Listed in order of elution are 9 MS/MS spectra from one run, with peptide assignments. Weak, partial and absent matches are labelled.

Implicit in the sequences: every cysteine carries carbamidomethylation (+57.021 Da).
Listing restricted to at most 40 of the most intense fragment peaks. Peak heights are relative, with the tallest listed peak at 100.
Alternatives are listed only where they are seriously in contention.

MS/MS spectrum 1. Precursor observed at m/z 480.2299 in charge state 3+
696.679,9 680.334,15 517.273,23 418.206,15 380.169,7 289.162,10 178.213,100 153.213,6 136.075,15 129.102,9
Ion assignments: 136.075 = Y immonium; 289.162 = y_2; 418.206 = y_3; 517.273 = y_4; 680.334 = y_5
Proposed sequence: CLK(gg)NEYVENR (0.90)
Modifications: a diglycine remnant of ubiquitin on K3
Mass error: +0.6 ppm
Intensity explained: 37%
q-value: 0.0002
Stretches of unproven order: C1-E5, N9-R10

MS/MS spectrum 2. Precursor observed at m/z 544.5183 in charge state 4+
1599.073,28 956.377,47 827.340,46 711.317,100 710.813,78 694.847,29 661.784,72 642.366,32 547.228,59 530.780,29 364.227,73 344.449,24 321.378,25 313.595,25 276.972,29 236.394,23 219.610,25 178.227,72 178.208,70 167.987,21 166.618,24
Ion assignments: 547.228 = y_8++; 642.366 = b_5; 710.813 = y_11++; 711.317 = y_11++ 13C; 827.340 = y_6; 956.377 = y_7
Proposed sequence: K(gg)AEKAIVVEHEEFESCR (0.60) / KAEK(gg)AIVVEHEEFESCR (0.25)
The doubt is over which residue is modified.

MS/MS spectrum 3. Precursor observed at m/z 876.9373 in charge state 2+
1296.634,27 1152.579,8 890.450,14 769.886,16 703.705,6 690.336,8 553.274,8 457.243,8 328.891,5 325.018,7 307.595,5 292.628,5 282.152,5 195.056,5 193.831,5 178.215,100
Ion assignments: 457.243 = b_3; 553.274 = y_5; 690.336 = y_6; 769.886 = y_13++; 890.450 = y_8; 1152.579 = y_10; 1296.634 = y_12
Proposed sequence: DVK(gg)GSYVSIHSSGFR (0.90)
Modifications: a diglycine remnant of ubiquitin on K3
Mass error: +0.5 ppm
Intensity explained: 38%
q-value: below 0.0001
Stretches of unproven order: D1-V2, G4-S5, Y6-V7, S8-I9, S11-R15

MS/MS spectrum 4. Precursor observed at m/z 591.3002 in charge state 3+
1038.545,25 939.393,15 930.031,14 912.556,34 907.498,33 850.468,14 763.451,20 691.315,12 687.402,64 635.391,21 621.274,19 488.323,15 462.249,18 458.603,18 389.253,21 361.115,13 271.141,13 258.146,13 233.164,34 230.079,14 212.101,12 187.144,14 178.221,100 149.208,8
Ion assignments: 233.164 = a_2; 389.253 = y_2; 488.323 = y_3; 621.274 = b_5; 635.391 = y_4; 763.451 = y_6; 907.498 = y_8; 1038.545 = y_9
Proposed sequence: FIDNMLMGSGAFVK(gg)K (0.90) / FIDNMLMGSGAFVKK(gg) (0.05)
The doubt is over which residue is modified.
Modifications: a diglycine remnant of ubiquitin on K14
Mass error: -0.5 ppm
Intensity explained: 33%
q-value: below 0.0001
Stretches of unproven order: F1-M5, G8-S9, G10-A11, K14-K15

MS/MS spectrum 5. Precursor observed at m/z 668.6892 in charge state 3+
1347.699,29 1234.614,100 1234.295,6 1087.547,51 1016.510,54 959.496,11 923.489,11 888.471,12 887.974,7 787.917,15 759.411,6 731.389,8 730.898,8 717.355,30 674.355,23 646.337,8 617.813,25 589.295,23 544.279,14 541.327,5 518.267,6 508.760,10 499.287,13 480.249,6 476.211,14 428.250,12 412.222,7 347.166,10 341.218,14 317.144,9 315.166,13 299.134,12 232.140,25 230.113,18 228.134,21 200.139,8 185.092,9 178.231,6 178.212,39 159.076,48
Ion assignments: 299.134 = b_4-H2O; 317.144 = b_4; 412.222 = b_5-H2O; 544.279 = b_6; 730.898 = y_11++; 759.411 = b_8; 787.917 = y_12++
Proposed sequence: TASGLNKSQILEMNQKK(gg) (0.45) / TASGLNK(gg)SQILEMNQKK (0.30) / TASGLNKSQILEMNQK(gg)K (0.15)
The doubt is over which residue is modified.

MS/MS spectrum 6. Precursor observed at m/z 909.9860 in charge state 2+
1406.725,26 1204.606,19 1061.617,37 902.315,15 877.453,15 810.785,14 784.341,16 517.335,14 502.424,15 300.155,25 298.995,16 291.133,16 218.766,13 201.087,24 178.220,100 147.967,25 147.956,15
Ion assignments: 201.087 = b_2; 300.155 = b_3; 1061.617 = y_7; 1406.725 = y_10
Proposed sequence: AEVLSEEPILK(gg)WYK (0.65) / AEVLSEEPILKWYK(gg) (0.25)
The doubt is over which residue is modified.

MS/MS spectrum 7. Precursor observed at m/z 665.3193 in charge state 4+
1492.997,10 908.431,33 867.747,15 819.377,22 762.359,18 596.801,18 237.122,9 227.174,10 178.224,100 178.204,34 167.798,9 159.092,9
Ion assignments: 596.801 = b_10++; 762.359 = b_13++; 819.377 = b_14++; 908.431 = y_8
Proposed sequence: LK(gg)VAAHEAEEESDNIAEDFLEGK (0.60)

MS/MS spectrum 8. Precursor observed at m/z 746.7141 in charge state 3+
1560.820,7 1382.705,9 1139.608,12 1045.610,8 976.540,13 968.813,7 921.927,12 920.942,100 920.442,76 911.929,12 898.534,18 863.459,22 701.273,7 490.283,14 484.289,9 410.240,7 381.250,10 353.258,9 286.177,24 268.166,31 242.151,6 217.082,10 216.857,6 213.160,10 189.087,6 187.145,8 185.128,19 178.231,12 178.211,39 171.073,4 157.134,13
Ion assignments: 157.134 = a_2; 185.128 = b_2; 189.087 = int SE-CO; 217.082 = int SE; 268.166 = b_3-H2O; 286.177 = b_3; 381.250 = b_4-H2O; 490.283 = y_4; 863.459 = y_6; 911.929 = y_15-NH3++; 920.442 = y_15++; 920.942 = y_15++ 13C; 976.540 = y_7; 1139.608 = y_8; 1382.705 = y_10
Proposed sequence: ALTLPGSSENEYIMK(gg)AIMR (0.90)
Modifications: a diglycine remnant of ubiquitin on K15
Mass error: +0.9 ppm
Intensity explained: 69%
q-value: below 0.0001
Stretches of unproven order: A1-L2, P5-E9, N10-E11, M14-K15, A16-R19

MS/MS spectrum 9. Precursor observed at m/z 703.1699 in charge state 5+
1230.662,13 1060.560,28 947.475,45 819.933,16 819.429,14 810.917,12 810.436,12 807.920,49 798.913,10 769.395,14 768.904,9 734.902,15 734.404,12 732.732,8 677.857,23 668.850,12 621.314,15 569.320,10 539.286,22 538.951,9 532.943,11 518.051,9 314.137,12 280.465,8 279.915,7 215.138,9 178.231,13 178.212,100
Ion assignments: 215.138 = a_2; 314.137 = int PTD; 538.951 = y_15+++; 621.314 = b_10++; 668.850 = b_11-H2O++; 677.857 = b_11++; 734.404 = b_12++; 734.902 = b_12++ 13C; 768.904 = b_13-H2O++; 769.395 = b_13-NH3++; 798.913 = y_15-H2O++; 807.920 = y_15++; 819.429 = b_14-H2O++; 819.933 = b_14-NH3++; 947.475 = y_8; 1060.560 = y_9; 1230.662 = y_11
Proposed sequence: EIDKNDHLYILLSTLEPTDAGILGTTK(gg)DSPK (0.55) / EIDKNDHLYILLSTLEPTDAGILGTTKDSPK(gg) (0.05)
The doubt is over which residue is modified.

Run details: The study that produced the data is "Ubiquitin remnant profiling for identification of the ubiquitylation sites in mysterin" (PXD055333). The sample comes from Homo sapiens. Proteolysis: trypsin. Fragmentation was carried out by HCD, with Orbitrap Fusion Lumos as the instrument.